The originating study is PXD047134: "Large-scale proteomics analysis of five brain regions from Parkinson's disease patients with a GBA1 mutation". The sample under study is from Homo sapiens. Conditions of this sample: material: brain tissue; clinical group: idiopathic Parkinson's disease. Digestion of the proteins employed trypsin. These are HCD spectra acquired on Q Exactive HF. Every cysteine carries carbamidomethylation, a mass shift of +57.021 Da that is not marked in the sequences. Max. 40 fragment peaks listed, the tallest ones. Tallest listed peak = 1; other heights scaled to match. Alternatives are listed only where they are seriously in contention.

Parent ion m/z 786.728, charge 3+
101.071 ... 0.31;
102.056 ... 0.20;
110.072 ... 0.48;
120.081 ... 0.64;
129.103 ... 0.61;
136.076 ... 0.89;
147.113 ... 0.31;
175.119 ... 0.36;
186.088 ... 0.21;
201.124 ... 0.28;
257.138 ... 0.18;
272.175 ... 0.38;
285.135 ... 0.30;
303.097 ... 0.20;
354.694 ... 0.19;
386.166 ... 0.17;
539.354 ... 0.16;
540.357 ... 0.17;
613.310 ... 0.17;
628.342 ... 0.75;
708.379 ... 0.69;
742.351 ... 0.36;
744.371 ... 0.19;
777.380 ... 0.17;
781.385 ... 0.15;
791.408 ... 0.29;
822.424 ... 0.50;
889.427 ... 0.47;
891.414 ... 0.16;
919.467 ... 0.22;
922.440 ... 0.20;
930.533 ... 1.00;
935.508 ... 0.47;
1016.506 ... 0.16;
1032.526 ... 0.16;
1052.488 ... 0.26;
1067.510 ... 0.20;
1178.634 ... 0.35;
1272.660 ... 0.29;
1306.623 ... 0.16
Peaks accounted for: 175.119 (y1) | 708.379 (y6) | 354.694 (y6^2+) | 822.424 (y7) | 935.508 (y8) | 1178.634 (y11) | 285.135 (b2) | 613.310 (b5) | 742.351 (b6) | 889.427 (b7) | 1052.488 (b8) | 257.138 (a2) | 186.088 (internal QG) | 101.071 (Q immonium) | 102.056 (E immonium) | 110.072 (H immonium) | 120.081 (F immonium) | 136.076 (Y immonium)
Proposed peptides:
1. HFTQVEFYQGSVLNPHDLAR (99%)
PTMs: none
Cleavages seen: 10 of 19
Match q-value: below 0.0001
Source protein: Calcium-activated potassium channel subunit alpha-1 (KCNMA1, Q12791)
Residues: 459-478
Stretches of unproven order: H1-F2, T3-V5, G10-V12, P15-A19